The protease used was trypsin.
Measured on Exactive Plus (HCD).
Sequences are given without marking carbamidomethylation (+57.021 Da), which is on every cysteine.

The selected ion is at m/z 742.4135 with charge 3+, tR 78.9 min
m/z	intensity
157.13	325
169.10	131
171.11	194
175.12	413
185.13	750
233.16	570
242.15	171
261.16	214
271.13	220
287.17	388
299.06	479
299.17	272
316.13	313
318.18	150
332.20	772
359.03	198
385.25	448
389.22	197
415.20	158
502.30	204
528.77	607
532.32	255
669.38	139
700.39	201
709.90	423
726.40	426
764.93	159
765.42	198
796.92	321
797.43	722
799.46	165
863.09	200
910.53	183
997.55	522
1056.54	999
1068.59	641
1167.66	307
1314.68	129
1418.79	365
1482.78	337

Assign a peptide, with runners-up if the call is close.
IAFIGLQPAM(ox)VASLAGHFPIR 99%

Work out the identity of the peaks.
ion	m/z
a2	157.13
int(PA)	169.10
int(IG)	171.11
y1	175.12
b2	185.13
int(FI-CO)	233.16
int(LQ)	242.15
int(FI)	261.16
int(GLQ)	299.17
int(PAM(ox))	316.13
int(FIG)	318.18
b3	332.20
y3	385.25
int(AFIG)	389.22
int(PAM(ox)V)	415.20
b5	502.30
y4	532.32
y5	669.38
y6	726.40
y15-H2O^2	796.92
y7	797.43
y8	910.53
y9	997.55
y10	1068.59
y11	1167.66
y12	1314.68
y14-CH4SO	1418.79
y14	1482.78

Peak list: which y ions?
y1, y3, y4, y5, y6, y7, y8, y9, y10, y11, y12 and y14.

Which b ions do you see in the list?
b2, b3 and b5.

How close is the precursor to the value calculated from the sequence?
Theoretical m/z = 742.4136, thus error = -0.2 ppm.

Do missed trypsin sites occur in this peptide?
No missed sites.